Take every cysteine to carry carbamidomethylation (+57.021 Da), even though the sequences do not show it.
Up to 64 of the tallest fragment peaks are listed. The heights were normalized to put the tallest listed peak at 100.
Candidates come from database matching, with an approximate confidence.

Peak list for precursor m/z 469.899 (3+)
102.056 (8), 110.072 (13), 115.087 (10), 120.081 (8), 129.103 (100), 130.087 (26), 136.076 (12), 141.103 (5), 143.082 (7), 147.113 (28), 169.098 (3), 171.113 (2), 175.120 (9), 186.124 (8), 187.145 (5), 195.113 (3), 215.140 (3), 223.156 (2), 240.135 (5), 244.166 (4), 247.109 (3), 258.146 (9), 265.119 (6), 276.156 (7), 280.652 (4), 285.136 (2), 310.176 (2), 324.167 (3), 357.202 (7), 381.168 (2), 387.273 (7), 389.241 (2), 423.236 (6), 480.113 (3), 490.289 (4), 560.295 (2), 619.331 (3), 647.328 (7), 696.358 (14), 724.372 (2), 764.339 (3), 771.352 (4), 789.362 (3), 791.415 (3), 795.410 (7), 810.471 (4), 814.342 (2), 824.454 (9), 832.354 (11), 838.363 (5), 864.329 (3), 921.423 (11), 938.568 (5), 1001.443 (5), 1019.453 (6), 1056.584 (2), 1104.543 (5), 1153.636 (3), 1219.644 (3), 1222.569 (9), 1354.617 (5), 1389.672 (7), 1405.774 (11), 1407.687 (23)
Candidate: no reliable match

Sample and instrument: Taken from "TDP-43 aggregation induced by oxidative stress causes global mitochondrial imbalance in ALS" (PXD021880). Derived from Mus musculus. Digested with trypsin. Data acquired on Q Exactive HF. Processing: isotope clusters collapsed and converted to charge 1; other peaks left as measured.